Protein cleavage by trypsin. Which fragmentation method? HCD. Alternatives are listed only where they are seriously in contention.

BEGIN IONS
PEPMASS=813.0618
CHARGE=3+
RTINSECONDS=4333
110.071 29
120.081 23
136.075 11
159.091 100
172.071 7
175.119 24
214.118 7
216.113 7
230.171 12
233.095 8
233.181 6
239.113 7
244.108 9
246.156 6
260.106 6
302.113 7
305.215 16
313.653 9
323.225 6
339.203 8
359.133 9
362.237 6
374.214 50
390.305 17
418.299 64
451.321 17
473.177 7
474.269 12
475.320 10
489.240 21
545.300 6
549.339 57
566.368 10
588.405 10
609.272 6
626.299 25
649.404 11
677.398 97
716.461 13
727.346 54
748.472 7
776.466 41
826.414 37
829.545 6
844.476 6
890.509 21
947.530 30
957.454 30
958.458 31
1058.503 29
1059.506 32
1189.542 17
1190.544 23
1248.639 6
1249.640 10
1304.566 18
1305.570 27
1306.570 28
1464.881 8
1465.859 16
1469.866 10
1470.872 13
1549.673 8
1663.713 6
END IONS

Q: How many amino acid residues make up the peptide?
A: Its length is 18 residues.

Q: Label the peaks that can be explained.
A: y1 = 175.119 | y2 = 246.156 | y3 = 374.214 | y4 = 489.240 | y5 = 626.299 | y5 2+ = 313.653 | y6 = 727.346 | y7 = 826.414 | y8 = 957.454 | y9 = 1058.503 | y10 = 1189.542 | y11 = 1304.566 | b1 = 418.299 | b2 = 549.339 | b3 = 677.398 | b4 = 776.466 | b5 = 890.509 | b6 = 947.530 | b8 = 1248.639 | y5-NH3 = 609.272 | a1 = 390.305 | a3 = 649.404 | a4 = 748.472 | internal-NG = 172.071 | internal-VN = 214.118 | internal-GW-CO = 216.113 | internal-MT = 233.095 | internal-TH = 239.113 | internal-GW = 244.108 | internal-MQ = 260.106 | internal-WD = 302.113 | internal-GWD = 359.133 | internal-NGWD = 473.177 | imm. H = 110.071 | imm. W = 159.091 | whole tag = 305.215 | y8 13C = 958.458 | y9 13C = 1059.506 | y10 13C = 1190.544 | y11 13C = 1305.570 | y11 13C2 = 1306.570

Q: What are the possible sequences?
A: (+304.21)-IMQVNGWDMTMVTHDQAR, very strong, 99%

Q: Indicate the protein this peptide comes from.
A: Tax1-binding protein 3 (TAX1BP3, O14907), residues 77 to 94.

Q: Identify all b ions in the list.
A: b1, b2, b3, b4, b5, b6 and b8.

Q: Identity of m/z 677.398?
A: The signal at m/z 677.398 corresponds to b3, namely the first 3 residues (IMQ), charge 1+.

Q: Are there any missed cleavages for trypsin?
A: Zero missed sites.